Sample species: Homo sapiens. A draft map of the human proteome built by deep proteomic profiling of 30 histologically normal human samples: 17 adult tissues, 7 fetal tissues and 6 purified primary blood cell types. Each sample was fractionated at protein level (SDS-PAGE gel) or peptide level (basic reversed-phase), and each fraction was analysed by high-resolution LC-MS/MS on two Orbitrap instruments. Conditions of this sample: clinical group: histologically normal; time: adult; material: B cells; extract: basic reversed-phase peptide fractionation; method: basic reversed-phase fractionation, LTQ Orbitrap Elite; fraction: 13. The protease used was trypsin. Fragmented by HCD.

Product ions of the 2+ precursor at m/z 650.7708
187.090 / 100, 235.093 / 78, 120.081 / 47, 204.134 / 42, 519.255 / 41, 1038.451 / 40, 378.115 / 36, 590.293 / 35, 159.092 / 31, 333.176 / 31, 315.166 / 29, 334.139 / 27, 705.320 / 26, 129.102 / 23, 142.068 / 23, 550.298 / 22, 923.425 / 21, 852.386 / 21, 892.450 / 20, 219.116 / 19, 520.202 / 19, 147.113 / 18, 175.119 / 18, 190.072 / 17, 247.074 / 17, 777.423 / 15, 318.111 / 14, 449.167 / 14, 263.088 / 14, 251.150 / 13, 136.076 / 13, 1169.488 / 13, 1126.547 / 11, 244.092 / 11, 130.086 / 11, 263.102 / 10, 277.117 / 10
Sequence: MMDAFDAWEGK
Probability: 0.99
Modifications: none
Theoretical neutral mass: 1299.5264 Da
Error: +0.5 ppm
Explained intensity: 67%
Bonds covered: 10 of 10
From protein: BTB/POZ domain-containing protein KCTD18 (KCTD18, Q6PI47)
Taxon: Homo sapiens
Precursor neutral mass: 1299.527 Da
Peak labels: imm. F at 120.081, y(1)-H2O at 129.102, y(1)-NH3 at 130.086, y(1) at 147.113, imm. W at 159.092, y(2) at 204.134, a(2) at 235.093, int MD at 247.074, b(2) at 263.088, int FD at 263.102, y(3)-H2O at 315.166, int MDA at 318.111, y(3) at 333.176, int DAF at 334.139, b(3) at 378.115, int DAFD at 449.167, y(4) at 519.255, y(5) at 590.293, y(6) at 705.320, y(7) at 852.386, y(8) at 923.425, y(9) at 1038.451, y(10) at 1169.488